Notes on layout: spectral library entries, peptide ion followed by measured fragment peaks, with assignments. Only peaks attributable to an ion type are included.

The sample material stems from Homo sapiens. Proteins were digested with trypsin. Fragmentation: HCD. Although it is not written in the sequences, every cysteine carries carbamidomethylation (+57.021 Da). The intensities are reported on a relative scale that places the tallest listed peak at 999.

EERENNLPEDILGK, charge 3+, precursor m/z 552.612
102.055  110 "a1"
129.102  183 "y1-H2O"
130.086  87 "y1-NH3"
147.113  74 "y1"
199.107  45 "int(PE-CO)"
199.180  276 "int(IL-CO)"
204.134  146 "y2"
227.103  67 "int(PE)"
227.175  122 "int(IL)"
317.219  130 "y3"
342.129  284 "int(PED)"
377.659  91 "b6-H2O^2"
386.216  179 "y7^2"
386.666  49 "b6^2"
434.200  57 "b7-H2O^2"
455.213  185 "int(LPED)"
545.328  112 "y5"
568.296  120 "int(PEDIL)"
640.267  67 "b5-H2O"
658.276  105 "b5"
674.369  96 "y6"
744.323  125 "a6"
754.310  190 "b6-H2O"
755.296  48 "b6-NH3"
771.423  999 "y7"
772.320  830 "b6"
857.404  124 "a7"
885.401  93 "b7"
ID confidence: confident

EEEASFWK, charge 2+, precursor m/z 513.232
102.055  817 "a1"
120.081  543 "imm. F"
129.102  539 "y1-H2O"
130.086  426 "y1-NH3"
147.113  647 "y1"
159.092  462 "imm. W"
183.076  79 "int(EA-H2O)"
201.086  109 "int(EA)"
231.097  400 "a2"
241.082  999 "b2-H2O"
259.092  173 "b2"
306.158  84 "int(FW-CO)"
315.183  70 "y2-H2O"
316.165  135 "y2-NH3"
333.192  938 "y2"
334.154  102 "int(FW)"
370.124  382 "b3-H2O"
441.162  87 "b4-H2O"
480.260  417 "y3"
567.291  932 "y4"
620.317  88 "y5-H2O"
638.329  680 "y5"
749.363  318 "y6-H2O"
767.371  499 "y6"
ID confidence: confident

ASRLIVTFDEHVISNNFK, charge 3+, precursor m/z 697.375
102.055  125 "imm. E"
110.072  999 "imm. H"
120.081  562 "imm. F"
129.102  376 "y1-H2O"
130.086  209 "y1-NH3"
147.113  297 "y1"
201.123  117 "int(VT)"
249.098  71 "int(EH-H2O)"
267.108  122 "int(EH)"
294.181  110 "y2"
479.758  170 "y8^2"
535.275  72 "y9-H2O^2"
541.345  70 "b5"
544.280  109 "y9^2"
609.299  218 "y5"
635.333  527 "b11^2"
640.414  108 "b6"
684.867  302 "b12^2"
691.368  86 "precursor-H2O^3"
691.701  187 "precursor-NH3^3"
722.382  504 "y6"
741.407  106 "b13^2"
784.920  50 "b14^2"
821.450  364 "y7"
841.945  66 "b15^2"
842.439  79 "b15^2 isotope"
898.968  158 "b16^2"
958.508  93 "y8"
1003.556  434 "b9"
1104.608  52 "a10"
1132.599  450 "b10"
ID confidence: confident

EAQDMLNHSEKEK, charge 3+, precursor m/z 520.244
101.071  177 "imm. Q"
102.055  97 "a1"
110.072  399 "imm. H"
129.102  999 "y1-H2O"
130.086  356 "y1-NH3"
147.113  470 "y1"
173.092  152 "a2"
183.076  221 "b2-H2O"
258.144  96 "y2-H2O"
276.156  91 "y2"
311.135  150 "b3-H2O"
379.196  62 "y6^2"
426.163  106 "b4-H2O"
436.217  111 "y7^2"
492.758  191 "y8^2"
558.278  151 "y9^2"
607.282  95 "y10-NH3^2"
615.794  252 "y10^2"
620.326  69 "y5"
671.309  297 "y11-NH3^2"
757.384  107 "y6"
ID confidence: confident

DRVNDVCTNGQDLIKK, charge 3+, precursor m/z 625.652
101.071  71 "imm. Q"
129.102  568 "y1-H2O"
130.086  204 "y1-NH3"
133.043  308 "imm. C(cam)"
147.113  370 "y1"
275.208  183 "y2"
300.640  124 "b5^2"
388.290  72 "y3"
485.248  87 "b4"
501.374  72 "y4"
600.273  999 "b5"
616.400  85 "y5"
619.978  88 "precursor-NH3^3"
699.340  632 "b6"
744.453  64 "y6"
801.483  249 "y7"
802.417  179 "y14^2"
859.368  190 "b7"
898.491  65 "y8-NH3"
915.530  217 "y8"
960.417  78 "b8"
999.543  67 "y9-NH3"
1016.570  151 "y9"
1159.566  103 "y10-NH3"
1176.589  124 "y10"
ID confidence: confident

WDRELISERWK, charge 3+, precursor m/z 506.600
102.055  131 "imm. E"
129.102  436 "y1-H2O"
130.086  219 "y1-NH3"
147.113  275 "y1"
159.091  467 "imm. W"
285.619  73 "b4-NH3^2"
353.188  117 "y5^2"
373.182  66 "int(SER)"
489.289  62 "y3"
500.924  235 "precursor-NH3^3"
559.260  66 "a4"
570.223  117 "b4-NH3"
587.255  125 "b4"
593.303  125 "b9^2"
608.847  105 "y9^2"
618.338  135 "y4"
657.847  75 "y10-NH3^2"
666.357  285 "y10^2"
672.343  165 "a5"
683.316  167 "b5-NH3"
687.357  79 "y5-H2O"
688.348  98 "y5-NH3"
700.340  573 "b5"
705.367  999 "y5"
813.418  80 "b6"
818.452  181 "y6"
ID confidence: confident